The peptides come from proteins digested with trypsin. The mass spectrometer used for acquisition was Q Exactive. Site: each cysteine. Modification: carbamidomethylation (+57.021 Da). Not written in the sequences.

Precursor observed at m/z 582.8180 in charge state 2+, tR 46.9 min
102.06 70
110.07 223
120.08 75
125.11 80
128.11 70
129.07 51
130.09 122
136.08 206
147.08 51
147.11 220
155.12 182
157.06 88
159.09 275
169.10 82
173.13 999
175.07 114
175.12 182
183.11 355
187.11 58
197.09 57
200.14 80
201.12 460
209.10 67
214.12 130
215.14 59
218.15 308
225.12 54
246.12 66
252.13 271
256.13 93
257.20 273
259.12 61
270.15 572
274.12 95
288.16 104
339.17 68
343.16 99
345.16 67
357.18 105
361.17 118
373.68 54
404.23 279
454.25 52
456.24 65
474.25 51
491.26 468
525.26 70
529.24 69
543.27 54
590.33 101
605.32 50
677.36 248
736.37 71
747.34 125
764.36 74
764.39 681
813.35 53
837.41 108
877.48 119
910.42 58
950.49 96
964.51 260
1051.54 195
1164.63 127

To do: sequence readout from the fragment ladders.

For precursor m/z 582.8180 and charge 2+: neutral mass 1163.621 Da.

Reading the y ions from the C-terminus, with water plus a proton (19.018) as the start:
y1 147.11: +128.09 = K
y2 218.15: +71.04 = A
y3 404.23: +186.08 = W
y4 491.26: +87.03 = S
y5 590.33: +99.07 = V
y6 677.36: +87.03 = S
y7 764.39: +87.03 = S
y8 877.48: +113.09 = L/I
y9 964.51: +87.03 = S
y10 1051.54: +87.03 = S
From the last y ion up to MH+: 113.09 = L/I

With a proton (1.007) as the starting point, the b ladder from the N-terminus reads:
b2 201.12: +200.11 = a gap (could be L/I + S, or T + V, in either order)
b3 288.16: +87.04 = S

Spectrum assigned to LSSLSSVSWAK (calc. 1163.619 Da). The masses do not tell L from I, so that choice is not read from the ladders.

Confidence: almost certain
Fragment matches:
| m/z | ion |
|---|---|
| 130.09 | y1-NH3 |
| 147.08 | internal-SS-CO |
| 147.11 | y1 |
| 157.06 | internal-SS-H2O |
| 159.09 | Imm-W |
| 169.10 | internal-SV-H2O |
| 173.13 | a2 |
| 175.07 | internal-SS |
| 183.11 | b2-H2O |
| 187.11 | internal-SV |
| 200.14 | y2-H2O |
| 201.12 | b2 |
| 218.15 | y2 |
| 270.15 | b3-H2O |
| 288.16 | b3 |
| 345.16 | internal-SWA |
| 361.17 | internal-SSVS |
| 404.23 | y3 |
| 491.26 | y4 |
| 590.33 | y5 |
| 677.36 | y6 |
| 764.39 | y7 |
| 877.48 | y8 |
| 964.51 | y9 |
| 1051.54 | y10 |